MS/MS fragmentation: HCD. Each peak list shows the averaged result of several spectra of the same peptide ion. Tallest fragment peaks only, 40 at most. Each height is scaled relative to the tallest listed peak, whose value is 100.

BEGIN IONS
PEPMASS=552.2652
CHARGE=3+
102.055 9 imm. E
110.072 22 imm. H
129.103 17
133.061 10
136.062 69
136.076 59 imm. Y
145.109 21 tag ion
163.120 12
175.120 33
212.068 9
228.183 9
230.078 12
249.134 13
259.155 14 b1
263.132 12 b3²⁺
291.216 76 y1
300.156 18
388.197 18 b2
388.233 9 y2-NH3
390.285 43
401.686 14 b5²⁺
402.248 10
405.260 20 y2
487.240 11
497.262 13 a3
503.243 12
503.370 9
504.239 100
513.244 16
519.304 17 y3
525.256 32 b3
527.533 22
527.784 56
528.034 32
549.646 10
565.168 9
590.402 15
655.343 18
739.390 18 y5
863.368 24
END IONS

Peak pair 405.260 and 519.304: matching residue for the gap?
The separation is 114.044, consistent with asparagine (N) at residue mass 114.043.

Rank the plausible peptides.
{"(+144.10)-NEHYNNGYNNK(+144.10)": "99%"}

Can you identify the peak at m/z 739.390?
m/z 739.390 is labelled y5, which refers to the last 5 residues (GYNNK), charge 1+.

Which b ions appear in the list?
b1, b2, b3 and b5.

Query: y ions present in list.
y1, y2, y3 and y5.